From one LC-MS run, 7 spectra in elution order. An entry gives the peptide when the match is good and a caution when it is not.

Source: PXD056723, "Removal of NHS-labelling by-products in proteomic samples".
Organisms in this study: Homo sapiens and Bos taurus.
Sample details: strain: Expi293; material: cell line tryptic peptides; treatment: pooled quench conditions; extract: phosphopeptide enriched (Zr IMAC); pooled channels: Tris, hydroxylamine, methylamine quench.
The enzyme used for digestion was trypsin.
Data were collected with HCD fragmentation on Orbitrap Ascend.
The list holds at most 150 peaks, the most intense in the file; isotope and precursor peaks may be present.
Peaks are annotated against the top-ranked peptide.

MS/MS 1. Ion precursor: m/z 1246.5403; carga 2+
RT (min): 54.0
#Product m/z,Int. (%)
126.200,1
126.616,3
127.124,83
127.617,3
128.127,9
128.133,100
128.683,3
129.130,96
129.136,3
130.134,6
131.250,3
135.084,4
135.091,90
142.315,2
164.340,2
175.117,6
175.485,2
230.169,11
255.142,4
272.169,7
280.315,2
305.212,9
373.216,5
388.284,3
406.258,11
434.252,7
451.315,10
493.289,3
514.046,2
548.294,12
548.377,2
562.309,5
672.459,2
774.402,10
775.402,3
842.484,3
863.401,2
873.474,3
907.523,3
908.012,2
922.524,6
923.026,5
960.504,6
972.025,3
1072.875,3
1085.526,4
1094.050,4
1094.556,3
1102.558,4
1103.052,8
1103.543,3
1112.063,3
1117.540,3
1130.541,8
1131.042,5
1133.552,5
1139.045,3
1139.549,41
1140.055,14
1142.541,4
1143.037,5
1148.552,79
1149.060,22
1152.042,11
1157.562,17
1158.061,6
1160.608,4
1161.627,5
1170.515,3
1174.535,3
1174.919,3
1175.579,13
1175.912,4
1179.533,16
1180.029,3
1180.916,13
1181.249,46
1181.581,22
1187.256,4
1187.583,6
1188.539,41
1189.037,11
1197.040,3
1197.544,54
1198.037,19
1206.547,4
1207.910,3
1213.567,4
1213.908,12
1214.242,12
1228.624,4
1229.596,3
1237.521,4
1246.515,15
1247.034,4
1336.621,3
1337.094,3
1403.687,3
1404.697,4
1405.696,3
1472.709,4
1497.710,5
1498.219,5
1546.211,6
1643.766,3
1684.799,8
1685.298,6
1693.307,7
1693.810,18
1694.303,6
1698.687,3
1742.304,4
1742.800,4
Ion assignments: 175.117 (y1 +R), 272.169 (y2 +P), 373.216 (y3 +T), 774.402 (y8), 873.474 (y9 +V), 960.504 (y10 +S), 1160.608 (y12 +SL), 1403.687 (y14 +NE), 406.258 (b1 +(+304.21)-T), 493.289 (b2 +S), 255.142 (y2-NH3), 1472.709 (y15-H3PO4), 562.309 (b3-H3PO4), 1197.040 (precursor-H3PO4++), 1237.521 (precursor-NH3++), 305.212 (whole tag), 127.124 (tag reporter), 128.127 (tag reporter), 128.133 (tag reporter), 129.130 (tag reporter), 129.136 (tag reporter), 130.134 (tag reporter), 775.402 (y8 iso1), 1197.544 (precursor-H3PO4++ iso1), 1198.037 (precursor-H3PO4++ iso2), 1404.697 (y14 iso1), 1405.696 (y14 iso2)
Proposed sequence: (+304.21)-TSS(+79.97)TC(+57.02)S(+79.97)NESLSVGGTSVTPR with an M+1 precursor
P(correct): 70%
Other candidates: (+304.21)-TSST(+79.97)C(+57.02)S(+79.97)NESLSVGGTSVTPR with an M+1 precursor - 5%; (+304.21)-TSS(+79.97)T(+79.97)C(+57.02)SNESLSVGGTSVTPR with an M+1 precursor - 5%; other - 20%
Positional isomers that this scan does not fully resolve.

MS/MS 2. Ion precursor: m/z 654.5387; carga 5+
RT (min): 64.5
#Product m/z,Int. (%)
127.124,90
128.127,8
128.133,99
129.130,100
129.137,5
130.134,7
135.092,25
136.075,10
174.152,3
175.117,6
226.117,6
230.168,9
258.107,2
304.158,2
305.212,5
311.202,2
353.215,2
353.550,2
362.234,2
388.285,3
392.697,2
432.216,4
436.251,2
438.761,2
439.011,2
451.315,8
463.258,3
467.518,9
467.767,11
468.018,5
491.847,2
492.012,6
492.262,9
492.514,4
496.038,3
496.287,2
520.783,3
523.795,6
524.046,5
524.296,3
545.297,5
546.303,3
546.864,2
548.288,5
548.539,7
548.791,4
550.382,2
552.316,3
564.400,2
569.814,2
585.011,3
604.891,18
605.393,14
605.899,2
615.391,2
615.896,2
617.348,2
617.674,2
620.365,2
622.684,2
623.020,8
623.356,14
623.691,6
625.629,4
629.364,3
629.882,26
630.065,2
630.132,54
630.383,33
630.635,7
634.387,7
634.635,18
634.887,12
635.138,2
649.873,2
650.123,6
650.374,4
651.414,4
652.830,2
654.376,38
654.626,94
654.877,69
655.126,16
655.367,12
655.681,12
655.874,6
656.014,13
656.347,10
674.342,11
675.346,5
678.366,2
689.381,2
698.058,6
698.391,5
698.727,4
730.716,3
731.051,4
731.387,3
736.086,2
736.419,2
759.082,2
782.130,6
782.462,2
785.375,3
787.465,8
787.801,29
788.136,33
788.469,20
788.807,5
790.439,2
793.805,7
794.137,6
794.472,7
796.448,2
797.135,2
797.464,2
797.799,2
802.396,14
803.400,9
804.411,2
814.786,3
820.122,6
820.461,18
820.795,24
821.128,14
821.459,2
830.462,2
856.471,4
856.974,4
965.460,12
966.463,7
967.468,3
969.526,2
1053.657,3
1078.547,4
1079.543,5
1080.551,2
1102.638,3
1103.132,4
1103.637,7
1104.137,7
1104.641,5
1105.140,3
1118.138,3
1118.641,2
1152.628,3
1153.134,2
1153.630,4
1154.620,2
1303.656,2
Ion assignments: 175.117 (y1 +R), 304.158 (y2 +E), 432.216 (y3 +Q), 545.297 (y4 +I), 674.342 (y5 +E), 802.396 (y6 +Q), 965.460 (y7 +Y), 1078.547 (y8 +L), 1303.656 (y10 +PQ), 362.234 (b1 +(+304.21)-G), 311.202 (b3+++ +HK(+304.21)), 617.348 (b8+++), 730.716 (b11+++ +DPQ), 785.375 (y6-NH3), 392.697 (y6-H2O++), 1103.132 (b12-H3PO4++), 136.075 (imm. Y), 305.212 (whole tag), 127.124 (tag reporter), 128.127 (tag reporter), 128.133 (tag reporter), 129.130 (tag reporter), 129.137 (tag reporter), 130.134 (tag reporter), 546.303 (y4 iso1), 675.346 (y5 iso1), 731.051 (b11+++ iso1), 731.387 (b11+++ iso2), 803.400 (y6 iso1), 804.411 (y6 iso2), 966.463 (y7 iso1), 967.468 (y7 iso2), 1079.543 (y8 iso1), 1080.551 (y8 iso2), 1103.637 (b12-H3PO4++ iso1), 1104.137 (b12-H3PO4++ iso2), 1104.641 (b12-H3PO4++ iso3)
Proposed sequence: (+304.21)-GHK(+304.21)GS(+79.97)FK(+304.21)DDPQLYQEIQER with an M+1 precursor
P(correct): 90%

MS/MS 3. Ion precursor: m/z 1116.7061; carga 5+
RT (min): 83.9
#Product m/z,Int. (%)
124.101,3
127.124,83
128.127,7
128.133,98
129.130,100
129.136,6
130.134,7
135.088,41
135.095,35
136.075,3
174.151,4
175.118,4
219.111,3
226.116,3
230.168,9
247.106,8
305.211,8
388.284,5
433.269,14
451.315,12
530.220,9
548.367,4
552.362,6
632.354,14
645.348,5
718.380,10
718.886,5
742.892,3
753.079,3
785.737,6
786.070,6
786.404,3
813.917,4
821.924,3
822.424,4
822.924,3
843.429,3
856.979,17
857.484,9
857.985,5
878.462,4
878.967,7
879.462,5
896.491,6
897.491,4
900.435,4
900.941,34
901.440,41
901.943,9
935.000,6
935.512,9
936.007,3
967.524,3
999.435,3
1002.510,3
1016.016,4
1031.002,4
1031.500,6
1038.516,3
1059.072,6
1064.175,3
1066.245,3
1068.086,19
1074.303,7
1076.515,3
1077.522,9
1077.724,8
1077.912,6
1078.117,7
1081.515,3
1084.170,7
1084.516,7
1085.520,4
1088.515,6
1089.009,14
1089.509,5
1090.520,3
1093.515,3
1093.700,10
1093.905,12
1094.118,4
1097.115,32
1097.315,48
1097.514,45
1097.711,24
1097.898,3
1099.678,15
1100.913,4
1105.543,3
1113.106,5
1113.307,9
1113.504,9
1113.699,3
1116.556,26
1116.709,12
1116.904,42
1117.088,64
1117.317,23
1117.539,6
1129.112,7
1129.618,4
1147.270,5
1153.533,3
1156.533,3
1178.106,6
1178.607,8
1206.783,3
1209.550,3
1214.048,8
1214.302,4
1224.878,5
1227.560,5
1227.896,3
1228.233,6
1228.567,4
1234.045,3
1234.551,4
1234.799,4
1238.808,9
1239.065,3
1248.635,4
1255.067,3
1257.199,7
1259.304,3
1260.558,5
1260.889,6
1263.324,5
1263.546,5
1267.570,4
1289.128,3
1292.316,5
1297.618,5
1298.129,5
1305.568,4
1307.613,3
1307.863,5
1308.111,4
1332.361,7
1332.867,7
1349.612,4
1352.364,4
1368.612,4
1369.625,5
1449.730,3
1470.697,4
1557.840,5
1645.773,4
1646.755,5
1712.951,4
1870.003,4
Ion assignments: 451.315 (y1 +K(+304.21)), 552.362 (y2 +T), 896.491 (y5 +SQE), 1712.951 (y10), 856.979 (y10++), 1016.016 (y12++ +HT(+79.97)), 1178.106 (y15++ +PQV), 785.737 (y15+++), 433.269 (b1 +(+304.21)-Q), 645.348 (b3 +PD), 632.354 (b6++ +AK(+304.21)D), 718.380 (b8++ +GD), 843.429 (b10++ +SY), 900.941 (b11++ +D), 1031.002 (b13++ +PY), 1088.515 (b14++ +D), 1129.112 (y15-H3PO4++), 1153.533 (b15-NH3++), 1113.106 (precursor-NH3^5), 136.075 (imm. Y), 305.211 (whole tag), 127.124 (tag reporter), 128.127 (tag reporter), 128.133 (tag reporter), 129.130 (tag reporter), 129.136 (tag reporter), 130.134 (tag reporter), 718.886 (b8++ iso1), 786.070 (y15+++ iso1), 786.404 (y15+++ iso2), 857.484 (y10++ iso1), 857.985 (y10++ iso2), 897.491 (y5 iso1), 901.440 (b11++ iso1), 901.943 (b11++ iso2), 1031.500 (b13++ iso1), 1089.009 (b14++ iso1), 1089.509 (b14++ iso2), 1113.307 (precursor-NH3^5 iso1), 1113.504 (precursor-NH3^5 iso2), 1113.699 (precursor-NH3^5 iso3), 1129.618 (y15-H3PO4++ iso1), 1178.607 (y15++ iso1)
Proposed sequence: (+304.21)-QPDAK(+304.21)DGDSYDPYDFS(+79.97)DTEEEMPQVHT(+79.97)PK(+304.21)TADSQETK(+304.21) with an M+1 precursor
P(correct): 55%
Other candidates: (+304.21)-QPDAK(+304.21)DGDSYDPYDFSDT(+79.97)EEEMPQVHT(+79.97)PK(+304.21)TADSQETK(+304.21) with an M+1 precursor - 30%; other - 15%
Positional isomers that this scan does not fully resolve.

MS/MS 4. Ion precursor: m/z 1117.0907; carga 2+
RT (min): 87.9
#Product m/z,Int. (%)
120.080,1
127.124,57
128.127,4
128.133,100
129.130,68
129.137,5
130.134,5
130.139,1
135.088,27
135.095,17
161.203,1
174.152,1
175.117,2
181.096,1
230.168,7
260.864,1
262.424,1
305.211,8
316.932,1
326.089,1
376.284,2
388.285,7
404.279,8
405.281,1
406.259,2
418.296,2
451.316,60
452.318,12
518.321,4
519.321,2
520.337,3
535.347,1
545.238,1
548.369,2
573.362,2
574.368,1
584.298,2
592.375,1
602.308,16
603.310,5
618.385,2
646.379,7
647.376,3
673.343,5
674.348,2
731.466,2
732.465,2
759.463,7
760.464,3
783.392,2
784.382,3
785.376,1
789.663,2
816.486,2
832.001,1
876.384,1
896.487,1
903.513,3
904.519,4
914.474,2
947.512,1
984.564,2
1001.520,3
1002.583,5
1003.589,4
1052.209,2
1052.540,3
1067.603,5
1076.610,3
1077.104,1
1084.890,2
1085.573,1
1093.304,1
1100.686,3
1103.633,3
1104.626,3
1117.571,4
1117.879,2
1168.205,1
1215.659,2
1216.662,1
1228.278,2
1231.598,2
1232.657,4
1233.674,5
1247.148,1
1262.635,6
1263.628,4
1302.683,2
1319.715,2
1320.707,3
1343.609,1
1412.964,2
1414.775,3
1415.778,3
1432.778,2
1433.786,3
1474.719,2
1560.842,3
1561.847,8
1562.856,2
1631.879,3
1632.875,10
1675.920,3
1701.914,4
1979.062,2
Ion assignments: 451.316 (y1 +K(+304.21)), 602.308 (y2 +C(+47.98)), 673.343 (y3 +A), 914.474 (y5 +LQ), 1001.520 (y6 +S), 1231.598 (y8 +TE), 1474.719 (y11 +GSV), 404.279 (b1 +(+304.21)-V), 518.321 (b2 +N), 646.379 (b3 +Q), 759.463 (b4 +I), 816.486 (b5 +G), 903.513 (b6 +S), 1002.583 (b7 +V), 1103.633 (b8 +T), 1232.657 (b9 +E), 1319.715 (b10 +S), 1432.778 (b11 +L), 1560.842 (b12 +Q), 1631.879 (b13 +A), 584.298 (y2-H2O), 783.392 (y4-H2O), 784.382 (y4-NH3), 984.564 (b7-H2O), 1215.659 (b9-NH3), 1302.683 (b10-NH3), 1414.775 (b11-H2O), 376.284 (a1), 618.385 (a3), 731.466 (a4), 305.211 (whole tag), 127.124 (tag reporter), 128.127 (tag reporter), 128.133 (tag reporter), 129.130 (tag reporter), 129.137 (tag reporter), 130.134 (tag reporter), 130.139 (tag reporter), 405.281 (b1 iso1), 452.318 (y1 iso1), 519.321 (b2 iso1), 603.310 (y2 iso1), 674.348 (y3 iso1), 760.464 (b4 iso1), 1003.589 (b7 iso1), 1216.662 (b9-NH3 iso1), 1415.778 (b11-H2O iso1)
Proposed sequence: (+304.21)-VNQIGSVTESLQAC(+47.98)K(+304.21)
P(correct): 90%
Mass error: -11.1 ppm

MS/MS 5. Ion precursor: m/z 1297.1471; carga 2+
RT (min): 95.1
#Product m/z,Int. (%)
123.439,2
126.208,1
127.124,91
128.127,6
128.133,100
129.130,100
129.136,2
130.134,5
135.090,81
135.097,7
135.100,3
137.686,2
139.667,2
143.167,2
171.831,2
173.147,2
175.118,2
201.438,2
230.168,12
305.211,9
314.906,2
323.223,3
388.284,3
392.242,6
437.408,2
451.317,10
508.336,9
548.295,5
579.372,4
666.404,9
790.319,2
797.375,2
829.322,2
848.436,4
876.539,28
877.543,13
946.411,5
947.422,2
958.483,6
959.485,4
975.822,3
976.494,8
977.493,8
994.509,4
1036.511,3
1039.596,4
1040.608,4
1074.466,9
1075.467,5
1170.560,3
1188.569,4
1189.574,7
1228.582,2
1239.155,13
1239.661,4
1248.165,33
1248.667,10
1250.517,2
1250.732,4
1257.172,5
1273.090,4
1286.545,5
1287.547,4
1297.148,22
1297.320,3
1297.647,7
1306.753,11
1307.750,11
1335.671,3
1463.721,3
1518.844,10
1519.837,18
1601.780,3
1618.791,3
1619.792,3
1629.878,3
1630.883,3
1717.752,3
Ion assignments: 451.317 (y1 +K(+304.21)), 508.336 (y2 +G), 579.372 (y3 +A), 666.404 (y4 +S), 876.539 (y6 +PL), 1039.596 (y7 +Y), 1306.753 (y10 +GPL), 1518.844 (y12 +PD), 392.242 (b1 +(+304.21)-S), 790.319 (b5), 946.411 (b7 +GV), 1074.466 (b8 +Q), 1286.545 (b10 +PD), 548.295 (b3-H3PO4), 848.436 (b7-H3PO4), 976.494 (b8-H3PO4), 1188.569 (b10-H3PO4), 1618.791 (b14-H3PO4), 305.211 (whole tag), 127.124 (tag reporter), 128.127 (tag reporter), 128.133 (tag reporter), 129.130 (tag reporter), 129.136 (tag reporter), 130.134 (tag reporter), 877.543 (y6 iso1), 947.422 (b7 iso1), 977.493 (b8-H3PO4 iso1), 1040.608 (y7 iso1), 1075.467 (b8 iso1), 1189.574 (b10-H3PO4 iso1), 1287.547 (b10 iso1), 1307.750 (y10 iso1), 1519.837 (y12 iso1), 1619.792 (b14-H3PO4 iso1)
Proposed sequence: (+304.21)-SSS(+79.97)GSGVQPDGPLYPLSAGK(+304.21) with an M+1 precursor
P(correct): 55%
Other candidates: (+304.21)-SS(+79.97)SGSGVQPDGPLYPLSAGK(+304.21) with an M+1 precursor - 30%; (+304.21)-SSSGS(+79.97)GVQPDGPLYPLSAGK(+304.21) with an M+1 precursor - 10%
Positional isomers that this scan does not fully resolve.

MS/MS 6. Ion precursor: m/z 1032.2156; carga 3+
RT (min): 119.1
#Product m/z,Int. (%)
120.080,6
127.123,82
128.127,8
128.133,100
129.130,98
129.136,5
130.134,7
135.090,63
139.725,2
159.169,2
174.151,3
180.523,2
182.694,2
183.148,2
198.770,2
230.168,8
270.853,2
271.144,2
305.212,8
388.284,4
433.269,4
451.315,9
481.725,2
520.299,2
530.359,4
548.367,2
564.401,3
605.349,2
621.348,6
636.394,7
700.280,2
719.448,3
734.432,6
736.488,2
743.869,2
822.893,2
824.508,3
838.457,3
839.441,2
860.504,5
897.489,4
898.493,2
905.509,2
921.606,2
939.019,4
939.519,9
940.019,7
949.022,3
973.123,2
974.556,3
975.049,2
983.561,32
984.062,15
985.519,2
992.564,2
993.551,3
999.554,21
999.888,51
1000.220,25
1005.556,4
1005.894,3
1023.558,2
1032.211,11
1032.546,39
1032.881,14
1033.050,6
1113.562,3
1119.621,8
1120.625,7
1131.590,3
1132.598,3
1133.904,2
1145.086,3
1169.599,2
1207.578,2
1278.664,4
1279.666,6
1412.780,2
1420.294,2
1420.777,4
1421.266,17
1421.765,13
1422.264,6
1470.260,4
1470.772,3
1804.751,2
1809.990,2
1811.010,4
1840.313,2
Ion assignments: 451.315 (y1 +K(+304.21)), 636.394 (y3 +AN), 838.457 (y5 +SD), 1119.621 (y8 +PAL), 433.269 (b1 +(+304.21)-Q), 520.299 (b2 +S), 621.348 (b3 +T), 734.432 (b4 +L), 897.489 (b5 +Y), 1131.590 (b7 +SF), 1278.664 (b8 +F), 1005.556 (y7-NH3), 939.019 (b11-H3PO4++), 120.080 (imm. F), 305.212 (whole tag), 127.123 (tag reporter), 128.127 (tag reporter), 128.133 (tag reporter), 129.130 (tag reporter), 129.136 (tag reporter), 130.134 (tag reporter), 898.493 (b5 iso1), 939.519 (b11-H3PO4++ iso1), 940.019 (b11-H3PO4++ iso2), 1120.625 (y8 iso1), 1132.598 (b7 iso1), 1279.666 (b8 iso1)
Proposed sequence: (+304.21)-QSTLYSFFPK(+304.21)S(+79.97)PALSDANK(+304.21) with an M+1 precursor
P(correct): 99%

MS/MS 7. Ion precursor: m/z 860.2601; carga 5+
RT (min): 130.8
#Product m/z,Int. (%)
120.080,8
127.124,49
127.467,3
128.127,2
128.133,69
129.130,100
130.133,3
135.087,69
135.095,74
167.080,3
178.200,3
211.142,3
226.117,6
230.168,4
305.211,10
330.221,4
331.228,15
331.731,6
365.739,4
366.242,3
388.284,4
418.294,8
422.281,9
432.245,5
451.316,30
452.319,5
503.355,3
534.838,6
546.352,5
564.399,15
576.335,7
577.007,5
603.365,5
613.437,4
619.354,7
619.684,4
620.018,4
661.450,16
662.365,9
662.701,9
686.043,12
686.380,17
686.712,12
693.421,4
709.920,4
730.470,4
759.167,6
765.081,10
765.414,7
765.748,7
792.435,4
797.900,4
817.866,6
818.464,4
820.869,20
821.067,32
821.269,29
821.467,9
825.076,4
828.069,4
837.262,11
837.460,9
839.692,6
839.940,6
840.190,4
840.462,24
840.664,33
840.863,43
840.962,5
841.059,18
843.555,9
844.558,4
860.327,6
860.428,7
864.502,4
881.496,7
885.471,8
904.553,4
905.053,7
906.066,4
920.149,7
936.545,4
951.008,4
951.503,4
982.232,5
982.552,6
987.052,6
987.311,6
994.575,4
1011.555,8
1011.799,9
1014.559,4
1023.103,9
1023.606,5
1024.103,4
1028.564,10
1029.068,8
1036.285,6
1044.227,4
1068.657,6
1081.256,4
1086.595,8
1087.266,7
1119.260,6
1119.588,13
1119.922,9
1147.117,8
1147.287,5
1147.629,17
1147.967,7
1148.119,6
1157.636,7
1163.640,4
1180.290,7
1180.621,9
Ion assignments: 451.316 (y1 +K(+304.21)), 564.399 (y2 +L), 661.450 (y3 +P), 331.228 (y3++), 418.294 (b1 +(+304.21)-I), 546.352 (b2 +Q), 693.421 (b3 +F), 881.496 (b5 +TS), 994.575 (b6 +L), 1157.636 (b7 +Y), 576.335 (b9+++ +HK(+304.21)), 619.354 (b10+++ +E), 662.365 (b11+++ +E), 1028.564 (b12++ +A), 686.043 (b12+++), 1044.227 (b21+++), 1119.260 (b23+++ +PQ), 730.470 (y4-H3PO4), 365.739 (y4-H3PO4++), 843.555 (y5-H3PO4), 422.281 (y5-H3PO4++), 1068.657 (y7-H3PO4), 534.838 (y7-H3PO4++), 904.553 (y13-H3PO4++), 1147.117 (b15-H3PO4++), 840.462 (precursor-H3PO4^5), 120.080 (imm. F), 305.211 (whole tag), 127.124 (tag reporter), 128.127 (tag reporter), 128.133 (tag reporter), 129.130 (tag reporter), 130.133 (tag reporter), 331.731 (y3++ iso1), 366.242 (y4-H3PO4++ iso1), 452.319 (y1 iso1), 619.684 (b10+++ iso1), 620.018 (b10+++ iso2), 662.701 (b11+++ iso1), 686.380 (b12+++ iso1), 686.712 (b12+++ iso2), 840.664 (precursor-H3PO4^5 iso1), 840.863 (precursor-H3PO4^5 iso2), 841.059 (precursor-H3PO4^5 iso3), 844.558 (y5-H3PO4 iso1), 905.053 (y13-H3PO4++ iso1), 1029.068 (b12++ iso1), 1119.588 (b23+++ iso1), 1119.922 (b23+++ iso2), 1147.629 (b15-H3PO4++ iso1)
Proposed sequence: (+304.21)-IQFTSLYHK(+304.21)EEAPAS(+79.97)PLRPLYPQIS(+79.97)PLK(+304.21) with an M+1 precursor
P(correct): 98%